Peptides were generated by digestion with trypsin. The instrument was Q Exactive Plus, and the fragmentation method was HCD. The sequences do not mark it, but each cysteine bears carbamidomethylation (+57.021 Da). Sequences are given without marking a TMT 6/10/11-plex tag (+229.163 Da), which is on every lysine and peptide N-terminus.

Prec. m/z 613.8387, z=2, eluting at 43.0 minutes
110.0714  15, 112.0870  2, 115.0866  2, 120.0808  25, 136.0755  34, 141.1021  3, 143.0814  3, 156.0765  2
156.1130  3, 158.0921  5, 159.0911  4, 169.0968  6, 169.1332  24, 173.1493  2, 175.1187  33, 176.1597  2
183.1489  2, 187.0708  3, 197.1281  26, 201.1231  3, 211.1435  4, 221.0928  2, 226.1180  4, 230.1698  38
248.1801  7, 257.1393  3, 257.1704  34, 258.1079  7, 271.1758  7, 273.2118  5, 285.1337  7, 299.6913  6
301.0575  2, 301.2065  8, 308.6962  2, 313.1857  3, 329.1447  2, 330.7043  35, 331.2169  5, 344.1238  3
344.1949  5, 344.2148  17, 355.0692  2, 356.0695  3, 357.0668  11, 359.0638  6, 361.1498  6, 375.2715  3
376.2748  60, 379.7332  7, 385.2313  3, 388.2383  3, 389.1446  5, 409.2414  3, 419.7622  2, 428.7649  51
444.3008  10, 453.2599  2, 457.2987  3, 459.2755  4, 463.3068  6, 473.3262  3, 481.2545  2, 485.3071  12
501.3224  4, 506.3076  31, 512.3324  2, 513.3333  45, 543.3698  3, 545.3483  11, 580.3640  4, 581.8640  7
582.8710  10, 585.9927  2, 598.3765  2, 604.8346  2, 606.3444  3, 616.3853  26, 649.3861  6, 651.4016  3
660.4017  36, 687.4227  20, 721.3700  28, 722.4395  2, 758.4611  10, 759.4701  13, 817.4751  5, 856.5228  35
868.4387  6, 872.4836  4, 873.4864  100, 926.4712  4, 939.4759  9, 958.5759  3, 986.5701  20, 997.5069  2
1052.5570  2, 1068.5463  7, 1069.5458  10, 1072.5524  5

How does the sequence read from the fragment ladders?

The precursor ion at m/z 613.8387 carries charge 2+, so its neutral mass is 1225.663 Da.

Beginning at water plus a proton (19.018), read the y ions from the C-terminus:
y1 175.1187: +156.1009 = R
y(n) 506.3076: +331.1889 = residues not identified by this step
y(n) 926.4712: +420.1636 = residues not identified by this step
Between the last y ion and the whole peptide (MH+): 300.20 = A with the terminal +229.16

Series: b; read from: N-terminus; start: a proton (1.007):
b1 301.2065: +300.1992 = A with the terminal +229.16
b2 388.2383: +87.0318 = S
b3 459.2755: +71.0372 = A
b4 606.3444: +147.0689 = F
b5 721.3700: +115.0256 = D
b6 868.4387: +147.0687 = F
b7 939.4759: +71.0372 = A
b8 1052.5570: +113.0811 = L/I
End of the b ladder to MH+ - H2O: 156.10 = R

The matching peptide is ASAFDFALR; 1225.666 Da is its calculated mass. These steps cannot tell L from I.

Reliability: 99%
Fragment assignments: y1 +R = 175.1187 | y4 +FAL = 506.3076 | y8 = 926.4712 | b1 +A = 301.2065 | b2 +S = 388.2383 | b3 +A = 459.2755 | b4 +F = 606.3444 | b5 +D = 721.3700 | b6 +F = 868.4387 | b7 +A = 939.4759 | b8 +L = 1052.5570 | y1-NH3 = 158.0921 | y2-NH3 = 271.1758 | a1 = 273.2118 | parent-H2O 2+ = 604.8346 | imm R-NH3 = 112.0870 | imm F = 120.0808 | intact tag = 230.1698